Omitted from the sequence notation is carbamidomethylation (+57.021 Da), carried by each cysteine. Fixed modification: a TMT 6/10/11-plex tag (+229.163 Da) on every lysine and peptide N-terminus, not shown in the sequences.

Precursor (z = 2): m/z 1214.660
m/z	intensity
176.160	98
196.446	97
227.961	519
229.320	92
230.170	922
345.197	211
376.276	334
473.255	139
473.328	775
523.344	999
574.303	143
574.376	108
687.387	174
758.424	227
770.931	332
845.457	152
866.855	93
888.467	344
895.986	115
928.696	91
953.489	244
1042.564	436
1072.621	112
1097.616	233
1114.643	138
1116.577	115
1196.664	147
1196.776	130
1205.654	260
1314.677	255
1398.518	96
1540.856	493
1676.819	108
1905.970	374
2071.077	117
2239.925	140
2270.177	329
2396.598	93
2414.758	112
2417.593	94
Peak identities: {"230.170": "tag ion", "345.197": "b1", "376.276": "y1", "473.255": "b2", "523.344": "y2", "574.303": "b3", "687.387": "b4", "758.424": "b5", "770.931": "b12++", "845.457": "b6", "888.467": "y5", "895.986": "b14++", "953.489": "b15++", "1042.564": "y16++", "1097.616": "b8-NH3", "1114.643": "b8", "1116.577": "y7", "1205.654": "p-H2O++", "1314.677": "y9", "1540.856": "b12", "1905.970": "b15"}
Putative peptide: DQTLASLRPTLDYSDFK
Posterior probability: 0.99
Close rivals: none
Mods: only the fixed ones; Calculated monoisotopic mass: 2427.3051 Da; Backbone bonds with an ion: 12 of 16; Protein match: Trifunctional enzyme subunit alpha, mitochondrial (Mtpalpha, Q9V397); Location: 435-451; Taxon: Drosophila melanogaster; Order taken from the database: L7-R8, P9-T10, L11-D12, Y13-S14

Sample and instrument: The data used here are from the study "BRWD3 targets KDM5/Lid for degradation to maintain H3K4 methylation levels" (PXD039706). This one is from Drosophila melanogaster. Experimental condition: material: embryos; time: 18-24 h after egg laying; extract: anti-HA immunoprecipitation; mixed conditions: BRWD3-HA IP and Oregon-R control IP, 3 replicates each. Digestion: trypsin. Instrument and fragmentation method: Orbitrap Fusion, HCD.